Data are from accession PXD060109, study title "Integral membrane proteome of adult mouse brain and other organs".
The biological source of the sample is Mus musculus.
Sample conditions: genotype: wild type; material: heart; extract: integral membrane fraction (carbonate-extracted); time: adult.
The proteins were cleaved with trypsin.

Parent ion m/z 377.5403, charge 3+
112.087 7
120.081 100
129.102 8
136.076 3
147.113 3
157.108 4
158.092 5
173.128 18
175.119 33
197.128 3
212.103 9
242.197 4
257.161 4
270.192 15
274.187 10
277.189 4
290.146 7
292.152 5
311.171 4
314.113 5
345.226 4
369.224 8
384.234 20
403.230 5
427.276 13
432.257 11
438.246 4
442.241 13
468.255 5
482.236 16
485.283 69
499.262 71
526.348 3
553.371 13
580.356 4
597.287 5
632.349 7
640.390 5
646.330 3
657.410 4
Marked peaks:
112.087  immonium R-NH3
120.081  immonium F
157.108  y(1)-H2O
158.092  y(1)-NH3
175.119  y(1)
212.103  internal AS(-18.01)A
242.197  a(2)
257.161  y(2)-NH3
270.192  b(2)
274.187  y(2)
311.171  internal AS(-18.01)AV
345.226  y(3)
384.234  b(3)
468.255  y(5)-NH3
482.236  b(4)-NH3
485.283  y(5)
499.262  b(4)
632.349  y(6)
646.330  b(5)
Potential peptides:
1. RLNDFAS(-18.01)AVR, probability 60%